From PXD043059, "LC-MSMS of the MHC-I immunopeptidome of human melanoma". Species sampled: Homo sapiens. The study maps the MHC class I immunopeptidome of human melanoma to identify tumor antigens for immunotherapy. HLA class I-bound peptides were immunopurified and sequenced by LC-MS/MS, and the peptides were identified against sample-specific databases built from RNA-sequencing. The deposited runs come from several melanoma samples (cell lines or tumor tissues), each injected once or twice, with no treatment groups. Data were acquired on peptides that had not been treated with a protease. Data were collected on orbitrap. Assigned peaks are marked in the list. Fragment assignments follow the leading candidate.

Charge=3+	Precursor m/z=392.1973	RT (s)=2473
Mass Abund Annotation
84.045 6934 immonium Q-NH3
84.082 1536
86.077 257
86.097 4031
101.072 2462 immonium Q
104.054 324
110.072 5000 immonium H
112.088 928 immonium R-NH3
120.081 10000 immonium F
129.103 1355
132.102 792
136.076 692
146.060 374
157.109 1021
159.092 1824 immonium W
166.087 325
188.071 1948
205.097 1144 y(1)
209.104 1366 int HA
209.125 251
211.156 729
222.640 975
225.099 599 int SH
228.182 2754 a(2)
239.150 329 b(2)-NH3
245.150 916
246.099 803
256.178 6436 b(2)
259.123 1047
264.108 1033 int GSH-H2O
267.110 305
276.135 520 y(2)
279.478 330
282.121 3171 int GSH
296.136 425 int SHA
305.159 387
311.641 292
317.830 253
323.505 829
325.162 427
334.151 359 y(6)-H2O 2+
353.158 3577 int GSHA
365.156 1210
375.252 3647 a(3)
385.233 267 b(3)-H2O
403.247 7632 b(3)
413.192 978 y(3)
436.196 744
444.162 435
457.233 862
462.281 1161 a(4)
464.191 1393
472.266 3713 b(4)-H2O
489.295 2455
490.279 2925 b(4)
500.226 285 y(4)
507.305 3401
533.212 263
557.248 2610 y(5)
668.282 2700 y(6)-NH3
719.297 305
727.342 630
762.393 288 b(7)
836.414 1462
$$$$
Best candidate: RVFSQGSHAW (99%)
Elemental formula: C53H75N17O14
Theoretical neutral mass: 1173.5679 Da
Intensity explained: 69%
Bond coverage: 8 of 9
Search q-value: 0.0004
From protein: E3 ubiquitin-protein ligase TRIM35 (TRIM35, Q9UPQ4)
Residues: 349-358
Species: Homo sapiens
Order taken from the database: R1-V2